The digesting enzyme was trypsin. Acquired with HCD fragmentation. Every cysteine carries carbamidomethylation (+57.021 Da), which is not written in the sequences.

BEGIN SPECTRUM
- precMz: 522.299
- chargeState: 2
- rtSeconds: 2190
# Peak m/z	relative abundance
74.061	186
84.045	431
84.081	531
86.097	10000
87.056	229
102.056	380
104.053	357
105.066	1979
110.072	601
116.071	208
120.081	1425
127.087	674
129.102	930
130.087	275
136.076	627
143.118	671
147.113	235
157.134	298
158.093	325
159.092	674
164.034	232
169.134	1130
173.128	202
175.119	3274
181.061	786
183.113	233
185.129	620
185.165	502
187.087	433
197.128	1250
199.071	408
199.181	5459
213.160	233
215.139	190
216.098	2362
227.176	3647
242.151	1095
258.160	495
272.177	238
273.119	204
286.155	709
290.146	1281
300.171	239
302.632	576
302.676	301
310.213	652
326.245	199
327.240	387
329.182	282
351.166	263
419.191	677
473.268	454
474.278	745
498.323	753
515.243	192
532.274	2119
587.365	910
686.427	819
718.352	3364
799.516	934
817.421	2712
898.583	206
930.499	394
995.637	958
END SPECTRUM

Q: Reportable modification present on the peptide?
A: Nope.

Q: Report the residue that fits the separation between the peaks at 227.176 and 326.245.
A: Delta = 99.069; match: valine (V) (residue mass 99.068).

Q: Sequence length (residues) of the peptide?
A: Number of residues: 8.

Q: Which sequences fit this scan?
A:
#1 LLVWLEDR: 99%

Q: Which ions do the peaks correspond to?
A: y1+ +R (175.12) | y2+ +D (290.15) | y3+ +E (419.19) | y4+ +L (532.27) | y5+ +W (718.35) | y6+ +V (817.42) | y7+ +L (930.50) | b2+ +LL (227.18) | b3+ +V (326.25) | y1-NH3+ (158.09) | y2-NH3+ (273.12) | y4-NH3+ (515.24) | y5-NH3++ (351.17) | a2+ (199.18) | LV-CO internal (185.17) | LV internal (213.16) | VW-CO internal (258.16) | WL-CO internal (272.18) | VW internal (286.16) | WL internal (300.17) | imm E-H2O (84.05) | imm L/I (86.10) | imm E (102.06) | imm W (159.09)

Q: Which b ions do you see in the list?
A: b2 and b3.

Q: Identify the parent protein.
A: Carnitine deficiency associated protein (EmuJ_000775100, A0A068Y6M4), residues 33 to 40.

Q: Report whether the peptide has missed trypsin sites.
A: No missed cleavages.

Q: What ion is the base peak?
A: The ion observed at m/z 86.097 is imm L/I. It represents the immonium ion of leucine or isoleucine.